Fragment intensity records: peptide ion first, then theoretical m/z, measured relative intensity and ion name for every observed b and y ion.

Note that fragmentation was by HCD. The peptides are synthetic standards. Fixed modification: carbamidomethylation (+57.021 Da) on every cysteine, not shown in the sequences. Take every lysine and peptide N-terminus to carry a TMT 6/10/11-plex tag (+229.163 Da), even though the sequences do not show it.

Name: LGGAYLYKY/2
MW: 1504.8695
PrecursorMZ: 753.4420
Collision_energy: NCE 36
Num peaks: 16
182.081 9 y1
343.254 47 b1
400.276 20 b2
457.297 27 b3
528.334 65 b4
539.339 60 y2
662.905 39 b8^2
691.398 100 b5
702.402 64 y3
804.482 86 b6
815.486 39 y4
967.545 48 b7
978.550 32 y5
1049.587 11 y6
1106.608 13 y7
1163.630 66 y8

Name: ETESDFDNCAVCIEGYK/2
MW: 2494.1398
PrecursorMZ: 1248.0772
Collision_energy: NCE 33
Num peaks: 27
359.213 43 b1
376.276 67 y1
460.260 18 b2
539.339 23 y2
589.303 41 b3
596.361 100 y3
676.335 15 b4
725.403 52 y4
791.362 83 b5
838.487 22 y5
938.430 13 b6
998.518 58 y6
1053.457 58 b7
1097.586 17 y7
1167.500 12 b8
1168.623 13 y8
1327.531 11 b9
1328.654 9 y9
1398.568 13 b10
1442.697 20 y10
1497.636 13 b11
1557.724 5 y11
1657.667 5 b12
1704.792 8 y12
1770.751 1 b13
1819.819 1 y13
1899.794 2 b14

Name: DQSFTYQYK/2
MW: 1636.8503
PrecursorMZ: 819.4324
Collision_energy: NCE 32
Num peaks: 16
345.197 100 b1
376.276 86 y1
473.256 45 b2
539.339 83 y2
560.288 52 b3
667.398 51 y3
707.356 47 b4
808.404 63 b5
830.461 60 y4
931.509 44 y5
971.467 52 b6
1078.577 26 y6
1099.526 73 b7
1165.609 35 y7
1262.589 32 b8
1293.668 39 y8

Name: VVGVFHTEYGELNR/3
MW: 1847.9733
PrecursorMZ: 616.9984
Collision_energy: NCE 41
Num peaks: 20
175.119 26 y1
289.162 4 y2
329.239 31 b1
402.246 15 y3
428.307 20 b2
434.766 8 b6^2
485.328 87 b3
531.289 3 y4
549.811 4 b8^2
559.765 1 y9^2
584.397 100 b4
588.310 19 y5
659.853 2 b10^2
731.465 55 b5
751.373 33 y6
868.524 1 b6
880.416 20 y7
981.464 28 y8
1118.522 5 y9
1265.591 1 y10

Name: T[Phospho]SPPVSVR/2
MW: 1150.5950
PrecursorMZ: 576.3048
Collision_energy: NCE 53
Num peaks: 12
175.119 100 y1
274.187 13 y2
279.174 5 y5^2
327.700 2 y6^2
361.219 15 y3
411.184 6 b1
460.288 7 y4
498.216 9 b2
557.341 32 y5
595.269 3 b3
654.393 29 y6
741.425 9 y7

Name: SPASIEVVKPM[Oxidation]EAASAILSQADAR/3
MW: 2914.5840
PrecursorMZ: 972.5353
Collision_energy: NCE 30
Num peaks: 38
175.119 12 y1
246.156 77 y2
317.202 42 b1
361.183 2 y3
432.220 3 y4
485.292 6 b3
560.279 2 y5
572.324 9 b4
647.311 6 y6
685.426 100 b9^2
773.880 4 y15^2
814.451 19 b6
871.992 5 b12^2
873.479 6 y8
907.510 5 b13^2
913.519 15 b7
943.029 2 b14^2
944.516 8 y9
952.509 9 y16^2
986.545 4 b15^2
1002.043 5 y17^2
1012.588 16 b8
1022.063 5 b16^2
1031.548 10 y10
1051.578 4 y18^2
1078.605 7 b17^2
1102.585 11 y11
1116.099 3 y19^2
1135.148 4 b18^2
1172.641 2 y20^2
1173.622 17 y12
1216.157 2 y21^2
1242.693 3 b20^2
1300.202 12 y23^2
1302.665 6 y13
1335.725 15 b22^2
1369.846 9 b9
1546.753 19 y15

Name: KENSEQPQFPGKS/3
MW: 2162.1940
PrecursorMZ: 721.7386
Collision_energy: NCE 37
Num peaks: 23
294.218 2 b1^2
309.195 13 y4^2
358.739 6 b2^2
382.729 2 y5^2
415.760 8 b3^2
459.276 10 b4^2
463.308 6 y2
495.285 1 y7^2
520.329 17 y3
523.798 38 b5^2
587.428 6 b1
587.827 48 b6^2
617.382 100 y4
636.353 7 b7^2
700.383 13 b8^2
764.450 24 y5
830.514 4 b3
892.509 3 y6
917.546 3 b4
989.562 13 y7
1046.588 12 b5
1174.647 11 b6
1399.758 1 b8

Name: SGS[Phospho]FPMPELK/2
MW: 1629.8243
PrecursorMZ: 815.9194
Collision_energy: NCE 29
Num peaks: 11
317.202 23 b1
374.224 24 b2
376.276 87 y1
489.360 50 y2
541.222 12 b3
618.402 6 y3
715.455 94 y4
846.496 13 y5
916.384 19 b6
943.548 100 y6
1090.617 57 y7

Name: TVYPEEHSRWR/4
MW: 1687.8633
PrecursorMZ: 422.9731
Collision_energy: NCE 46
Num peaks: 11
175.119 20 y1
202.115 1 y4^3
302.669 2 y4^2
331.218 100 b1
361.198 8 y2
371.199 7 y5^2
430.286 49 b2
435.720 3 y6^2
548.768 4 y8^2
593.350 4 b3
604.331 2 y4

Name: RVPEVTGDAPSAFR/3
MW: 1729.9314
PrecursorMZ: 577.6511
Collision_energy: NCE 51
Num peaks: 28
175.119 64 y1
193.639 43 b1^2
243.174 3 b2^2
289.158 2 y5^2
291.700 7 b3^2
322.187 10 y2
356.221 51 b4^2
386.271 43 b1
393.224 12 y3
405.755 5 b5^2
456.279 5 b6^2
480.257 37 y4
484.790 10 b7^2
542.303 100 b8^2
577.309 40 y5
577.822 6 b9^2
582.393 3 b3
648.346 67 y6
711.435 30 b4
763.373 5 y7
810.503 4 b5
820.395 8 y8
921.442 8 y9
968.573 3 b7
1020.511 2 y10
1083.600 28 b8
1154.637 3 b9
1246.606 2 y12